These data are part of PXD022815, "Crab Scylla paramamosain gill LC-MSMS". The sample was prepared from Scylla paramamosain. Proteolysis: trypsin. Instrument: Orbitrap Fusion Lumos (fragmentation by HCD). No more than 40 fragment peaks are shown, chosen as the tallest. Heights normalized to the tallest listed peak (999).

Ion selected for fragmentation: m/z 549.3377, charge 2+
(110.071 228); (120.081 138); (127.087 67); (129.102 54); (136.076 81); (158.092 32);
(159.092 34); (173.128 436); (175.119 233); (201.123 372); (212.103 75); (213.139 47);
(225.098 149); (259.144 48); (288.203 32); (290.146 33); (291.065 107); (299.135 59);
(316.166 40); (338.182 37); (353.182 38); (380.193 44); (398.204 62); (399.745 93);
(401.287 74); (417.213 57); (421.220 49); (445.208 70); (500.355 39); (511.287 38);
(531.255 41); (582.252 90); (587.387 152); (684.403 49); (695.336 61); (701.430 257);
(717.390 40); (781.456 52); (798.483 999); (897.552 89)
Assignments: 158.092: y1-NH3 | 173.128: a2 | 175.119: y1 | 201.123: b2 | 212.103: internal-PN | 288.203: y2 | 299.135: internal-PNS | 398.204: internal-VPNS | 399.745: y7++ | 401.287: y3 | 500.355: y4 | 511.287: b5 | 587.387: y5 | 684.403: y6-NH3 | 701.430: y6 | 781.456: y7-NH3 | 798.483: y7 | 897.552: y8
Possible identities:
1) SLVPNSVILR - 99%
Modified residues: none | Chemical formula: C49H88N14O14 | Calculated monoisotopic mass: 1096.6604 Da | Mass error: +0.4 ppm | Explained intensity: 67% | Cleavages seen: 8 of 9 | From protein: VWFD domain-containing protein (O3P69_005901, A0AAW0U7J7) | Residues: 2810-2819 | Taxon: Scylla paramamosain | Stretches of unproven order: S1-L2